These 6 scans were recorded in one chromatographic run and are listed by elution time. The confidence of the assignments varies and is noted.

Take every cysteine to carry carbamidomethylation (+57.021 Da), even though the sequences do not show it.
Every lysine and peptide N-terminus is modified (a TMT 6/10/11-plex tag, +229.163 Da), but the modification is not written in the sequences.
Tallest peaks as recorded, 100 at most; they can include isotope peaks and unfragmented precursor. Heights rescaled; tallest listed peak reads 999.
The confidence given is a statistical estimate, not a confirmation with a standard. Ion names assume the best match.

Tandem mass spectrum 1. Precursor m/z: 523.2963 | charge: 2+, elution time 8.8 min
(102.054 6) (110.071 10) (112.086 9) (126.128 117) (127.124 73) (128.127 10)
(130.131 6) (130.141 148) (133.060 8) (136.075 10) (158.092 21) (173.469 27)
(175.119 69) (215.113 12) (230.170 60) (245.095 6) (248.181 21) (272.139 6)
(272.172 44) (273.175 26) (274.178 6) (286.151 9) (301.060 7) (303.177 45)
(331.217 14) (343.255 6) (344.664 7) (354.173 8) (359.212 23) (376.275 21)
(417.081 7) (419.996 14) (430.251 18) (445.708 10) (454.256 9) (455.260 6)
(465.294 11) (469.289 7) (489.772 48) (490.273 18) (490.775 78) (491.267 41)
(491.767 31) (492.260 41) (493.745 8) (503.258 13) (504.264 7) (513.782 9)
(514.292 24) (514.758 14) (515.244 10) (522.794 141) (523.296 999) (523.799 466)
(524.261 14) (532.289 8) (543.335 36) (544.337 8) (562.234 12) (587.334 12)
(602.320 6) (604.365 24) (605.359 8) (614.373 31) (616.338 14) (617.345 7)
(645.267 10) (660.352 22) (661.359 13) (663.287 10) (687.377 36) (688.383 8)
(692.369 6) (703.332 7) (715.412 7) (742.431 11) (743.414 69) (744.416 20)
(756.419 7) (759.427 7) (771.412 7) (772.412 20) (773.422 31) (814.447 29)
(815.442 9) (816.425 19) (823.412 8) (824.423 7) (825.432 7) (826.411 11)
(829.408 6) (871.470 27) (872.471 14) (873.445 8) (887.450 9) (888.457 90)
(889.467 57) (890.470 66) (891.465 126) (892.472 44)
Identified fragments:
ion	m/z
y1+	175.119
y3+	303.177
y5+	503.258
y6+	616.338
y7+	687.377
b1+	359.212
b2+	430.251
b3+	543.335
b4+	614.373
b5+	743.414
b6+	814.447
b7+	871.470
y1-NH3+	158.092
y2-NH3+	215.113
y3-NH3+	286.151
a1+	331.217
precursor-H2O++	514.292
precursor++	523.296
immonium E	102.054
immonium R-NH3	112.086
tag ion	230.170
reporter ion	126.128
reporter ion	127.124
reporter ion	128.127
reporter ion	130.131
reporter ion	130.141
y5+ iso1	504.264
precursor++ iso1	523.799
b3+ iso1	544.337
y6+ iso1	617.345
y7+ iso1	688.383
b5+ iso1	744.416
b7+ iso1	872.471
Peptide: EAIAEAGR (confidence 90%)

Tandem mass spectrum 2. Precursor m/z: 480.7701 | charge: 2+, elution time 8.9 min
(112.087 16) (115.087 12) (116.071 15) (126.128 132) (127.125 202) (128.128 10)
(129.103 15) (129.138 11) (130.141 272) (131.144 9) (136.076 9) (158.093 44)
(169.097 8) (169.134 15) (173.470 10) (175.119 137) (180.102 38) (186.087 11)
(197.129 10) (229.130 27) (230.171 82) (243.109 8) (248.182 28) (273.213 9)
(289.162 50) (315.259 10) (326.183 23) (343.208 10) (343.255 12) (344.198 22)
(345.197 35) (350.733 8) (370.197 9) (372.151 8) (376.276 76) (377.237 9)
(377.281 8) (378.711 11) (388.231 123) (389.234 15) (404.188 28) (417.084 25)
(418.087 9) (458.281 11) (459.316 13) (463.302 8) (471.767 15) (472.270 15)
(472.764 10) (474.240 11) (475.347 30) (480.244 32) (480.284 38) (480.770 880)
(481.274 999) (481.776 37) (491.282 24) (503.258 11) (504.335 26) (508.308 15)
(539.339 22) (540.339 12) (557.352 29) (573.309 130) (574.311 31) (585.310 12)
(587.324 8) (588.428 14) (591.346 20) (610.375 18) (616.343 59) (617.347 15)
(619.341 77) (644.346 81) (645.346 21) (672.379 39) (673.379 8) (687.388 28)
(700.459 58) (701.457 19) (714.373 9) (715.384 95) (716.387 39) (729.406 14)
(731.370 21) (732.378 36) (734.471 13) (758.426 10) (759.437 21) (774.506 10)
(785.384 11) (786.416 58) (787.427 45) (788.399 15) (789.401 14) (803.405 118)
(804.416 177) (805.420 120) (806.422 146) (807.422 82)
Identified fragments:
ion	m/z
y1+	175.119
y4+	388.231
y5+	503.258
y6+	616.343
b1+	345.197
b2+	458.281
b3+	573.309
b4+	644.346
b5+	715.384
b6+	786.416
y1-NH3+	158.093
y2-NH3+	229.130
a5+	687.388
a6+	758.426
precursor-H2O++	471.767
precursor++	480.770
immonium R-NH3	112.087
tag ion	230.171
reporter ion	126.128
reporter ion	127.125
reporter ion	128.128
reporter ion	129.138
reporter ion	130.141
reporter ion	131.144
y4+ iso1	389.234
precursor-H2O++ iso1	472.270
precursor++ iso1	481.274
precursor++ iso2	481.776
b3+ iso1	574.311
y6+ iso1	617.347
b4+ iso1	645.346
b5+ iso1	716.387
b6+ iso1	787.427
Peptide: DLDAAAR (confidence 80%); alternatively another sequence or form (confidence 20%)

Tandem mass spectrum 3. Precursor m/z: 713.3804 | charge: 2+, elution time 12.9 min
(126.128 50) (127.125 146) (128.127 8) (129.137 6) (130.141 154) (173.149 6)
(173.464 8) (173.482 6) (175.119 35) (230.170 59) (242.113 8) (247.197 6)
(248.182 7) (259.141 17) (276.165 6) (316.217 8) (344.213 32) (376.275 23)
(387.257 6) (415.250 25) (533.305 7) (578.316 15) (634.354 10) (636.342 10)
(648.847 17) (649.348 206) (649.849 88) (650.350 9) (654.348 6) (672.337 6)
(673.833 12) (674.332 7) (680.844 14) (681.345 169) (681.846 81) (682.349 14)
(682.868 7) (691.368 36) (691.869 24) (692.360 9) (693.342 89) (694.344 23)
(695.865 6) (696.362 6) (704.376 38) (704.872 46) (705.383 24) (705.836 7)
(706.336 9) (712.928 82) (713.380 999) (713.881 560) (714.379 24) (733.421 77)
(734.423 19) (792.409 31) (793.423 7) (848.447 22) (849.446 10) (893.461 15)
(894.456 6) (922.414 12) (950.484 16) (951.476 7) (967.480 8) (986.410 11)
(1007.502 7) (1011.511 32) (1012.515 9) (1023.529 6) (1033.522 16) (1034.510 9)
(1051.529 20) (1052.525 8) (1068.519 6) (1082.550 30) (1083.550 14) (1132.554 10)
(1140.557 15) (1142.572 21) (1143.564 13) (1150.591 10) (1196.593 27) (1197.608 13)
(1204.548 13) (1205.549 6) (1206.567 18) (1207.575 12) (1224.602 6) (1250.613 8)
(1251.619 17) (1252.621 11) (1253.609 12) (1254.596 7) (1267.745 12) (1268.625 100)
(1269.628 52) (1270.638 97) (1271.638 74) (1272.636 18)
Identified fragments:
ion	m/z
y1+	175.119
y2+	276.165
y5+	533.305
y6+	634.354
y7+	733.421
y8+	848.447
y9+	1011.511
y10+	1082.550
b1+	344.213
b2+	415.250
b3+	578.316
b4+	693.342
b5+	792.409
b6+	893.461
b7+	950.484
b8+	1051.529
b9+	1150.591
y2-NH3+	259.141
b8-H2O+	1033.522
b8-NH3+	1034.510
a1+	316.217
a2+	387.257
a8+	1023.529
precursor-H2O++	704.376
precursor-NH3++	704.872
precursor++	713.380
tag ion	230.170
reporter ion	126.128
reporter ion	127.125
reporter ion	128.127
reporter ion	129.137
reporter ion	130.141
b4+ iso1	694.344
precursor++ iso1	713.881
precursor++ iso2	714.379
y7+ iso1	734.423
y8+ iso1	849.446
b6+ iso1	894.456
y9+ iso1	1012.515
b8+ iso1	1052.525
y10+ iso1	1083.550
Peptide: NAYDVTGTVTR (confidence 99%)

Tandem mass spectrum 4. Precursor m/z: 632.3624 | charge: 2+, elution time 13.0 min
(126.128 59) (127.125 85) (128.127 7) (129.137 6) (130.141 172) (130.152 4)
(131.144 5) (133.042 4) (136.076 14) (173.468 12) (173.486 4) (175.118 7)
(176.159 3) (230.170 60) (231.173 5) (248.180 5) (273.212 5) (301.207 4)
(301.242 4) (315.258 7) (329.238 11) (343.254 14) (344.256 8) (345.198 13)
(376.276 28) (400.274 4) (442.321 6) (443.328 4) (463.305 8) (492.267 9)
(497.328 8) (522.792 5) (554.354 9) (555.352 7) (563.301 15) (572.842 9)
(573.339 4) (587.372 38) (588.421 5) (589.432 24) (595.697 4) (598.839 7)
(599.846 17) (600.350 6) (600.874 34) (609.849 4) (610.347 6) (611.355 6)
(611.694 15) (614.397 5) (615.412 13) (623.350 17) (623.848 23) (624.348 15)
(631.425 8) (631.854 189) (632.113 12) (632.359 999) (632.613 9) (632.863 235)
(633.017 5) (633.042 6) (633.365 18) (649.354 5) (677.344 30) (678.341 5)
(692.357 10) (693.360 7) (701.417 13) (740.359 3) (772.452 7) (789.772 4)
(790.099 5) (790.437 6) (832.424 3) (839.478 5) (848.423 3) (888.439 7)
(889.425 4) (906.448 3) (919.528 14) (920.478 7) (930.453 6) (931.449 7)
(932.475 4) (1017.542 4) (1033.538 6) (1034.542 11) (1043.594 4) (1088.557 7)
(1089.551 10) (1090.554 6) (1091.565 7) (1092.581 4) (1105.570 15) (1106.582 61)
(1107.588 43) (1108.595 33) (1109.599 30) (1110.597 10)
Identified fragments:
ion	m/z
y1+	376.276
y3+	587.372
y4+	701.417
y5+	772.452
y6+	919.528
b1+	345.198
b2+	492.267
b3+	563.301
b4+	677.344
b6+	888.439
a4+	649.354
precursor-H2O++	623.350
precursor-NH3++	623.848
precursor++	632.359
tag ion	230.170
reporter ion	126.128
reporter ion	127.125
reporter ion	128.127
reporter ion	129.137
reporter ion	130.141
reporter ion	131.144
tag ion iso1	231.173
precursor-NH3++ iso1	624.348
precursor++ iso1	632.863
precursor++ iso2	633.365
b4+ iso1	678.341
Peptide: DFANPNK (confidence 85%); alternatively another sequence or form (confidence 15%)

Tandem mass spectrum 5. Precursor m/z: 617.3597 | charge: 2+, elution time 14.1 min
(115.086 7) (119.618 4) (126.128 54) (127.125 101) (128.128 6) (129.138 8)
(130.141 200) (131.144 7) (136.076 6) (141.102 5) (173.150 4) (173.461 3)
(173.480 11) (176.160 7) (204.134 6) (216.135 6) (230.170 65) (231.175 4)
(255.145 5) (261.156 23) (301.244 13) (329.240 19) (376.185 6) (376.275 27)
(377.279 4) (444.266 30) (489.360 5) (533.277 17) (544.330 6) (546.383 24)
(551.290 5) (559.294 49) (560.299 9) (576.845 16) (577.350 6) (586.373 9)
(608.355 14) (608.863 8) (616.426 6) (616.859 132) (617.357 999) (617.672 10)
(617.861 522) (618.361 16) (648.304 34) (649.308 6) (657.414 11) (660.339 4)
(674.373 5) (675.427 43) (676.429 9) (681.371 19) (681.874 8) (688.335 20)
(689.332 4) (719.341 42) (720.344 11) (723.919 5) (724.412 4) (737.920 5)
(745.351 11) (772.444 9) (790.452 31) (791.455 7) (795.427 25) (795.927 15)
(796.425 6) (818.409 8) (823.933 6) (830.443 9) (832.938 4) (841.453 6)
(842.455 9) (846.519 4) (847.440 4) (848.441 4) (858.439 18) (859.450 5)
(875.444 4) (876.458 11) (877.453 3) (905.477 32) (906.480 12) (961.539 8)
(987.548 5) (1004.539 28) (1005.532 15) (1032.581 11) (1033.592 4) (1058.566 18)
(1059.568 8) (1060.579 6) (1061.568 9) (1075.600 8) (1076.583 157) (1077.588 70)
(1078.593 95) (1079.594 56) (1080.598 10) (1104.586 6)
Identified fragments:
ion	m/z
y1+	376.275
y2+	489.360
y3+	546.383
y4+	675.427
y5+	790.452
y6+	905.477
b1+	329.240
b2+	444.266
b3+	559.294
b4+	688.335
b5+	745.351
b6+	858.439
y4-H2O+	657.414
y5-H2O+	772.444
a1+	301.244
a4+	660.339
a6+	830.443
precursor-H2O++	608.355
precursor++	617.357
tag ion	230.170
reporter ion	126.128
reporter ion	127.125
reporter ion	128.128
reporter ion	129.138
reporter ion	130.141
reporter ion	131.144
tag ion iso1	231.175
y1+ iso1	377.279
b3+ iso1	560.299
precursor++ iso1	617.861
precursor++ iso2	618.361
y4+ iso1	676.429
y5+ iso1	791.455
b6+ iso1	859.450
y6+ iso1	906.480
Peptide: VDDEGLK (confidence 95%)

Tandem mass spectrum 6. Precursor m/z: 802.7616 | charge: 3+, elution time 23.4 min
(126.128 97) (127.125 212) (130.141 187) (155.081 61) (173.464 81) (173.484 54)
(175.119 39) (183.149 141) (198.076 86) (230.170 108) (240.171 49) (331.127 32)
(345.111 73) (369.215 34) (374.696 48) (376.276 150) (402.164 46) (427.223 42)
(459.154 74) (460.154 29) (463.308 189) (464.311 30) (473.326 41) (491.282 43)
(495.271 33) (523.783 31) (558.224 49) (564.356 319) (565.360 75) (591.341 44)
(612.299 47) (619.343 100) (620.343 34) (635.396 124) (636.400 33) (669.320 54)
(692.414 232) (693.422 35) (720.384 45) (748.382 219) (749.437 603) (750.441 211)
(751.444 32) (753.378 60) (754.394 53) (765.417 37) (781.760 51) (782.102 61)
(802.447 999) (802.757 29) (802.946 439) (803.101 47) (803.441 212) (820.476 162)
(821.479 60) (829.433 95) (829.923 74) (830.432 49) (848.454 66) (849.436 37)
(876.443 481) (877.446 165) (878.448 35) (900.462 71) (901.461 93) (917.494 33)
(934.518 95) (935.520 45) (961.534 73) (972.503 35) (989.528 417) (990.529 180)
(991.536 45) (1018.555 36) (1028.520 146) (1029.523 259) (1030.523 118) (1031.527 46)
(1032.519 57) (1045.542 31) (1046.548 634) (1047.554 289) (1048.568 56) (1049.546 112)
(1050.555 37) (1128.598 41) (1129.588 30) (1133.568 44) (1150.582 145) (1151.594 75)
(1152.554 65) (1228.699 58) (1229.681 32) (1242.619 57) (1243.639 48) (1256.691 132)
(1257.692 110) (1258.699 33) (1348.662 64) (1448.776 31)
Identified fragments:
ion	m/z
y1+	376.276
y2+	463.308
y3+	564.356
y4+	635.396
y5+	692.414
y6+	749.437
y7+	820.476
y8+	934.518
y9+	1049.546
y10+	1150.582
b2+	491.282
b3+	619.343
b4+	748.382
b5+	876.443
b6+	989.528
b7+	1046.548
b9+	1256.691
y8-NH3+	917.494
y9-NH3+	1032.519
y10-NH3+	1133.568
b6-NH3+	972.503
b7-NH3+	1029.523
a3+	591.341
a4+	720.384
a5+	848.454
a6+	961.534
a7+	1018.555
a9+	1228.699
precursor+++	802.757
GP internal	155.081
TDN internal	331.127
GPIT internal	369.215
TDNA internal	402.164
PITDNA internal	612.299
tag ion	230.170
reporter ion	126.128
reporter ion	127.125
reporter ion	130.141
y2+ iso1	464.311
y3+ iso1	565.360
b3+ iso1	620.343
y4+ iso1	636.400
y5+ iso1	693.422
y6+ iso1	750.441
y6+ iso2	751.444
y7+ iso1	821.479
b5+ iso1	877.446
b5+ iso2	878.448
y8+ iso1	935.520
b6+ iso1	990.529
b6+ iso2	991.536
b7-NH3+ iso1	1030.523
b7-NH3+ iso2	1031.527
b7+ iso1	1047.554
y9+ iso1	1050.555
y10+ iso1	1151.594
b9+ iso1	1257.692
b9+ iso2	1258.699
Peptide: FNQEQLGPITDNAGGATSK (confidence 99%)

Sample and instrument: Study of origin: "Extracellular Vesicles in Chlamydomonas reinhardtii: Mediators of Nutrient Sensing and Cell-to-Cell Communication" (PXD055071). Biological source: Chlamydomonas reinhardtii. Sample details: material: extracellular vesicles from culture medium. Protein digestion was performed with trypsin. Instrument used: Orbitrap Fusion. Fragmentation used: HCD.